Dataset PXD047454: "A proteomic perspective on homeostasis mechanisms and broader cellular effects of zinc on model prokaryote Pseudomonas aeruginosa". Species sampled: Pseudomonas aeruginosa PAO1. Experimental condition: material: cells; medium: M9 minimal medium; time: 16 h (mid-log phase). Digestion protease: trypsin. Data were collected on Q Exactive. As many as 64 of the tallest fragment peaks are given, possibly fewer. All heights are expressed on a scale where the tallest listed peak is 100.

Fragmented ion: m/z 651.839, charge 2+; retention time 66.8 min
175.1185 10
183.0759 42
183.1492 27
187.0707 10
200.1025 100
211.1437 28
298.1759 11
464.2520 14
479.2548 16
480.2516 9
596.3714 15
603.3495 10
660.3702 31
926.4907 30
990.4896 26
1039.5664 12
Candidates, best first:
* AQISNEPVGM[Oxidation]LK 90%
Molecular formula: C55H95N15O19S; Calculated monoisotopic mass: 1301.6649 Da; Explained intensity: 62%; Cleavages seen: 4 of 11; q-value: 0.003; Source protein: Soluble pyridine nucleotide transhydrogenase (sthA, P57112); Location: 384-395; Order not shown by the fragments: A1-Q2, S4-E6, P7-V8, G9-K12
Explained peaks: 464.2520: y_4; 660.3702: y_6; 990.4896: y_9; 200.1025: b_2; 926.4907: y_9-CH4SO; 183.0759: b_2-NH3